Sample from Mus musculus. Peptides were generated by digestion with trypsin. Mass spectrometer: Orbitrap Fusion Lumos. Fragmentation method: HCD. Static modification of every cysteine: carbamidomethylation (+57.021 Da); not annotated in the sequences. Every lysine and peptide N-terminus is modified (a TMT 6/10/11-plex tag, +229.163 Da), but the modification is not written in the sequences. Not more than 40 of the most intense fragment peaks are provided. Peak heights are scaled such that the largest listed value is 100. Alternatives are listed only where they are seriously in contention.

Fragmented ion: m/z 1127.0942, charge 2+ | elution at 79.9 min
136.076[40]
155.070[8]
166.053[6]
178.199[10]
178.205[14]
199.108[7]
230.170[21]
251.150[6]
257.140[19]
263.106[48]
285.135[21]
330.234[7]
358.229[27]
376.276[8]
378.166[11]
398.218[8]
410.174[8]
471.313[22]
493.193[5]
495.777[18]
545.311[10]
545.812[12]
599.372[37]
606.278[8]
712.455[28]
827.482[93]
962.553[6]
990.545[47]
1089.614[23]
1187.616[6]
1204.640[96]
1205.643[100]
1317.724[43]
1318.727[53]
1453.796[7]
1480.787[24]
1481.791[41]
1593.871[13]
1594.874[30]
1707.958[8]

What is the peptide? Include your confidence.
QLQLDYVDLYLIHFPM(+15.99) (good, 90%) or QLQLDYVDLYLIHFP(+15.99)M (speculative, 5%)
The site of the modification is ambiguous.

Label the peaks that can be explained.
1205.643: b8 isotope | 1204.640: b8 | 827.482: b5 | 1318.727: b9 isotope | 263.106: y2 | 990.545: b6 | 1317.724: b9 | 1481.791: b10 isotope | 136.076: Imm-Y | 599.372: b3 | 712.455: b4 | 358.229: b1 | 1480.787: b10 | 1089.614: b7 | 471.313: b2 | 230.170: intact tag | 285.135: internal-HF | 257.140: internal-HF-CO | 1593.871: b11 | 378.166: internal-DYV | 398.218: internal-IHF | 410.174: y3 | 330.234: a1 | 199.108: y2-CH4SO | 166.053: y1 | 251.150: internal-IH | 962.553: a6 | 1187.616: b8-NH3 | 493.193: internal-DYVD

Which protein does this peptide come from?
Estradiol 17 beta-dehydrogenase 5 (Akr1c6, P70694), residues 105 to 120.

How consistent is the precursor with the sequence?
Computed m/z 1127.0950, giving -0.7 ppm error.

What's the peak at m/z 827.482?
m/z 827.482 is labelled b5, which refers to the first 5 residues (QLQLD), charge 1+.